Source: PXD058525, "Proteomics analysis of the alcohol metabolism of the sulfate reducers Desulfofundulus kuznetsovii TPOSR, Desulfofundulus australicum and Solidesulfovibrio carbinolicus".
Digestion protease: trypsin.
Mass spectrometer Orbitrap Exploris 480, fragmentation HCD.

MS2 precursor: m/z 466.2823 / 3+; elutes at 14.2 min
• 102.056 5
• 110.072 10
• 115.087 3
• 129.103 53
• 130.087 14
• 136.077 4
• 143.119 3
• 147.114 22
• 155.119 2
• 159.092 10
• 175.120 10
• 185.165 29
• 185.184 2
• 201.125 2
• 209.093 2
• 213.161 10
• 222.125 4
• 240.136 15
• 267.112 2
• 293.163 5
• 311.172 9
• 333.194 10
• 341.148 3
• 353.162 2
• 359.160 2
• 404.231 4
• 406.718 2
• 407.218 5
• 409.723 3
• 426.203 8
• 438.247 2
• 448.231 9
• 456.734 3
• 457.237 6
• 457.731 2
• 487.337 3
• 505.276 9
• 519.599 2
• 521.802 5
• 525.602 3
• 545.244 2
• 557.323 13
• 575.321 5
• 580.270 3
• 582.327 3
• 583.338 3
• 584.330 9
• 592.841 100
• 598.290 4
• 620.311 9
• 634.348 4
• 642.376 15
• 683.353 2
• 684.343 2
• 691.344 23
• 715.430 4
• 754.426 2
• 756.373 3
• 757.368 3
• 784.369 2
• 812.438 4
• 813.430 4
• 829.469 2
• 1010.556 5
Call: LVAAGRNPMAIKR (99%)
Calculated monoisotopic mass: 1395.8133 Da; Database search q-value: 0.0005; Protein: Chaperonin GroEL (groL, A0A4V0YRB5); Position in protein: 106-118; Precursor neutral mass: 1395.825 Da
Identified fragments: 592.84: y11++; 185.17: a2; 642.38: y12++; 557.32: y10++; 333.19: b7-NH3++; 175.12: y1; 213.16: b2; 584.33: y11-NH3++; 521.80: y9++; 715.43: y6; 487.34: y4; 829.47: y7